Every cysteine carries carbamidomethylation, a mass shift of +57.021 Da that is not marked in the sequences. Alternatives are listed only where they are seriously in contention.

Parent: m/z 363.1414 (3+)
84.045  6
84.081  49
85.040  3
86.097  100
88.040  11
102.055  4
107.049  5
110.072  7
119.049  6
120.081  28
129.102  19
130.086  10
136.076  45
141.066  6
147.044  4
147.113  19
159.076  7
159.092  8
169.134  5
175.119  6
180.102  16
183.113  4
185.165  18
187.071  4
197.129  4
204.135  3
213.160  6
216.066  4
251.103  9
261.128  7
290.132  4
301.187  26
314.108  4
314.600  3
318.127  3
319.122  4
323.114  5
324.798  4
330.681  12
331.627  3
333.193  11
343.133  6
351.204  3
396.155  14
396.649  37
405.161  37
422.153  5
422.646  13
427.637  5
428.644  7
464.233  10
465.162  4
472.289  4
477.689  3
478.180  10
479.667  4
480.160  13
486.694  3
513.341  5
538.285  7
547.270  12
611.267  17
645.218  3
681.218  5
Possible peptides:
1) DYFEQYGK, carrying a calcium ion in place of two protons (+37.947 Da) at an undetermined site (90%)
Measured neutral mass: 1086.402 Da
Ions assigned:
84.045  6 = imm Q-NH3
84.081  49 = imm K-NH3
85.040  3 = none
86.097  100 = none
88.040  11 = a1
102.055  4 = none
107.049  5 = none
110.072  7 = none
119.049  6 = none
120.081  28 = imm F
129.102  19 = y1-H2O
130.086  10 = y1-NH3
136.076  45 = imm Y
141.066  6 = none
147.044  4 = none
147.113  19 = y1
159.076  7 = none
159.092  8 = none
169.134  5 = none
175.119  6 = none
180.102  16 = none
183.113  4 = none
185.165  18 = none
187.071  4 = none
197.129  4 = none
204.135  3 = y2
213.160  6 = none
216.066  4 = none
251.103  9 = a2
261.128  7 = none
290.132  4 = none
301.187  26 = none
314.108  4 = none
314.600  3 = none
318.127  3 = none
319.122  4 = none
323.114  5 = y5-NH3++
324.798  4 = y7+++
330.681  12 = none
331.627  3 = y5++
333.193  11 = none
343.133  6 = none
351.204  3 = none
396.155  14 = y6-H2O++
396.649  37 = y6-NH3++
405.161  37 = y6++
422.153  5 = none
422.646  13 = none
427.637  5 = none
428.644  7 = none
464.233  10 = none
465.162  4 = none
472.289  4 = none
477.689  3 = y7-H2O++
478.180  10 = y7-NH3++
479.667  4 = none
480.160  13 = none
486.694  3 = y7++
513.341  5 = none
538.285  7 = none
547.270  12 = none
611.267  17 = none
645.218  3 = y5-NH3
681.218  5 = none

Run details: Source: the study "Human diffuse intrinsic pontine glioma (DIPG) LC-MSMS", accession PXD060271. Sample origin: Homo sapiens. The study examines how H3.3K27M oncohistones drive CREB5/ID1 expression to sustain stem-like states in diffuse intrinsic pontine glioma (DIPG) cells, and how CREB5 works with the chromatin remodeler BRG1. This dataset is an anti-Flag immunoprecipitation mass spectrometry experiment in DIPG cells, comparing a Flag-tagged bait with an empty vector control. The digestion used trypsin. Instrument and fragmentation method: Q Exactive HF, HCD.